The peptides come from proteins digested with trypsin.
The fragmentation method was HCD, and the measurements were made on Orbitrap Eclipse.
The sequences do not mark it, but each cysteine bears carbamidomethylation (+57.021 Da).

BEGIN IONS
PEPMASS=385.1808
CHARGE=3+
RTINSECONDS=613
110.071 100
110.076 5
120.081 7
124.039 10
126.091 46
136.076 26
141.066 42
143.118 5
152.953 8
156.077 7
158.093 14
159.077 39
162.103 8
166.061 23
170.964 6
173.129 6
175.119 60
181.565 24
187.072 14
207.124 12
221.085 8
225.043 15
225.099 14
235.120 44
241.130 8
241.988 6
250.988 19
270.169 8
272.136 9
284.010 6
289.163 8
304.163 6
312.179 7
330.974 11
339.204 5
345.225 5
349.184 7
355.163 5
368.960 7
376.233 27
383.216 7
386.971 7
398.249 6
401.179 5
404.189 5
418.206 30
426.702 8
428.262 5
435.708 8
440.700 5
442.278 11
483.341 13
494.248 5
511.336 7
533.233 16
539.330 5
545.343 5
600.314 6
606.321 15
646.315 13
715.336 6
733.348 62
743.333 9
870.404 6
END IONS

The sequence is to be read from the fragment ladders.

Neutral precursor mass: 1152.521 Da, from m/z 385.1808 at charge 3+.

The y ions, taken from the C-terminus, build up from water plus a proton (19.018):
y1 175.119: +156.101 = R
y2 304.163: +129.044 = E
y3 418.206: +114.043 = N
y4 533.233: +115.027 = D
y5 646.315: +113.082 = L/I
y6 733.348: +87.033 = S
y7 870.404: +137.056 = H
Between the last y ion and the whole peptide (MH+): 283.12 = possibly P + W

Putting the steps together: [283.12 Da]HSLDNER. This is not a full sequence. L stands for leucine or isoleucine, which have the same mass.

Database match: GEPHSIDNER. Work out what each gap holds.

Gap 283.12 -> GEP (283.117)
Calculated mass 1152.516 Da; observed 1152.521 Da.

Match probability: 0.99
Matched peaks:
| m/z | ion |
|---|---|
| 175.12 | y1 |
| 304.16 | y2 |
| 418.21 | y3 |
| 533.23 | y4 |
| 646.32 | y5 |
| 733.35 | y6 |
| 870.40 | y7 |
| 435.71 | y7^2+ |
| 187.07 | b2 |
| 158.09 | y1-NH3 |
| 401.18 | y3-NH3 |
| 715.34 | y6-H2O |
| 426.70 | y7-H2O^2+ |
| 159.08 | a2 |
| 207.12 | int(PH-CO) |
| 225.10 | int(HS) |
| 235.12 | int(PH) |
| 110.07 | H immonium |